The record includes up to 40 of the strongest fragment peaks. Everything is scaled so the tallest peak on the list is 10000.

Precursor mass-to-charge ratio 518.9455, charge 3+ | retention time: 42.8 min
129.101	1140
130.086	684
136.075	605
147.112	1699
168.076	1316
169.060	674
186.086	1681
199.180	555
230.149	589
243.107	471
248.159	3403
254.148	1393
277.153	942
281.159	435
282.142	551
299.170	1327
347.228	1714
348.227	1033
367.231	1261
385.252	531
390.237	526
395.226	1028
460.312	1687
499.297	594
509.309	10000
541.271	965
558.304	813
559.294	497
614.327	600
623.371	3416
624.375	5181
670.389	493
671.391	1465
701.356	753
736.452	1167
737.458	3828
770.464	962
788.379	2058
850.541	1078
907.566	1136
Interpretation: NQINALISSDNPIR - fairly confident, 90%
Mods: none
Explained intensity: 10%
Bond coverage: 7 of 13
Protein: T-complex protein 11-like protein 1 (CELE_M05D6.2, G5ECL1)
Residues: 417-430
Precursor neutral mass: 1553.815 Da
Annotation:
y(7)+ 788.379
b(5)+ 541.271
y(6)+ 701.356
y(5)+ 614.327
y(4)+ 499.297
y(3)+ 385.252
b(2)+ 243.107

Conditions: The specimen is from Caenorhabditis elegans. Recorded for this sample: material: embryos; treatment: heat stress (26 °C); extract: GFP-Trap immunoprecipitation. Protein cleavage by trypsin. Recorded with HCD fragmentation (instrument: Orbitrap Exploris 480).